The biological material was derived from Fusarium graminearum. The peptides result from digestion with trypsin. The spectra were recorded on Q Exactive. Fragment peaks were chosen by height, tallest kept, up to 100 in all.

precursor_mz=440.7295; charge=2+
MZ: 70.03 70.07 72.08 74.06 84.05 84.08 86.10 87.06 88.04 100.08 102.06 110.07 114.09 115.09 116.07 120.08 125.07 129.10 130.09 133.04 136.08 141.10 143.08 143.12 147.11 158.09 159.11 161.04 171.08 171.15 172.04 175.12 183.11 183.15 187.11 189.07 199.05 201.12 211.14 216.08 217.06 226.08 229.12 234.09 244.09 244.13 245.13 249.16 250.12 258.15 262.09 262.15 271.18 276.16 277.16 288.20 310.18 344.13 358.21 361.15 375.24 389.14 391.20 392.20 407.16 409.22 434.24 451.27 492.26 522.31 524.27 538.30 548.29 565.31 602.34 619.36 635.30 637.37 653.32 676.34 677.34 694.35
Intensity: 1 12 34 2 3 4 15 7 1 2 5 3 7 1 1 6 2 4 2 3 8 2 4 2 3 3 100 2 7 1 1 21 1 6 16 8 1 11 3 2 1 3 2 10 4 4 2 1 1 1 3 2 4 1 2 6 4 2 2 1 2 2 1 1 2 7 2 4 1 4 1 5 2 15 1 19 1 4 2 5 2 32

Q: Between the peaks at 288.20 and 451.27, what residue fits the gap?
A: Measured gap 163.07 versus residue mass 163.06: a match to tyrosine (Y).

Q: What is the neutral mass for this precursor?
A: 879.444 Da, from (m/z − 1.00728) × 2.

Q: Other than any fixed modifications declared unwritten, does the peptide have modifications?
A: None to report.

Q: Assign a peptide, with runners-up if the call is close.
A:
* SVENYLR: 0.99

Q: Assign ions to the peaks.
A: y1 (175.12), y2 (288.20), y3 (451.27), y4 (565.31), y5 (694.35), b2 (187.11), y1-NH3 (158.09), y2-NH3 (271.18), y3-NH3 (434.24), y4-NH3 (548.29), y5-H2O (676.34), a2 (159.11), internal VE-CO (201.12), internal EN-H2O (226.08), internal VE (229.12), internal EN (244.09), internal YL-CO (249.16), internal YL (277.16), internal ENY-H2O (389.14), internal ENY (407.16), immonium V (72.08), immonium E-H2O (84.05), immonium L/I (86.10), immonium N (87.06), immonium E (102.06), immonium Y (136.08)
Probably co-isolated: SGVVYLSR (2+), giving b3 (244.13), y2 (262.15), y3 (375.24), y4 (538.30), y5 (637.37)